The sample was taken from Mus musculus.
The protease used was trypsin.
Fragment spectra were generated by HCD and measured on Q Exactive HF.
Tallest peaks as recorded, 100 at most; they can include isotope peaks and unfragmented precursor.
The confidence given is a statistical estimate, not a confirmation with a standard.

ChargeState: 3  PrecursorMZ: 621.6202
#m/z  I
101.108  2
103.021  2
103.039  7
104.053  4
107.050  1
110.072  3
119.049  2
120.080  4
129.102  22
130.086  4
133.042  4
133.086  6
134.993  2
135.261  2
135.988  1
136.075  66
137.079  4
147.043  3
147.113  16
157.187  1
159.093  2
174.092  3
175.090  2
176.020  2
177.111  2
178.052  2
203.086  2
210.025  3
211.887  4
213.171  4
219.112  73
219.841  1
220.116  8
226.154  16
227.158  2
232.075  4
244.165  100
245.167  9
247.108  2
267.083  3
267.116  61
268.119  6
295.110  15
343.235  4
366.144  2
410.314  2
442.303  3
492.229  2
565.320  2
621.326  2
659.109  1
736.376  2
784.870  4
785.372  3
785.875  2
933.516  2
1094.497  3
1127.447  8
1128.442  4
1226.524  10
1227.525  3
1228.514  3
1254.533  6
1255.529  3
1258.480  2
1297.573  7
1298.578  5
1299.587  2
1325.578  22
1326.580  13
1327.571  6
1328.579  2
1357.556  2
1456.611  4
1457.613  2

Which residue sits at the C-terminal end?
It is lysine (K).

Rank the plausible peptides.
YMAC[Carbamidomethyl]C[Carbamidomethyl]MLYRGDVVPK
Match probability: 99%

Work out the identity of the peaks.
101.108 -> imm K; 104.053 -> imm M; 129.102 -> y(1)-H2O; 130.086 -> y(1)-NH3; 133.042 -> imm C(cam); 136.075 -> imm Y; 137.079 -> imm Y isotope; 147.113 -> y(1); 175.090 -> int(MA-CO); 203.086 -> int(MA); 226.154 -> y(2)-H2O; 227.158 -> y(2)-H2O isotope; 232.075 -> int(AC[Carbamidomethyl]); 244.165 -> y(2); 245.167 -> y(2) isotope; 267.116 -> a(2); 268.119 -> a(2) isotope; 295.110 -> b(2); 343.235 -> y(3); 366.144 -> b(3); 442.303 -> y(4); 784.870 -> y(13)++; 785.372 -> y(13)++ isotope; 785.875 -> y(13)++ 2nd isotope; 933.516 -> y(8)

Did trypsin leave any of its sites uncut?
Count: 1. Location: after R9.

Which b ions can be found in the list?
b2 and b3.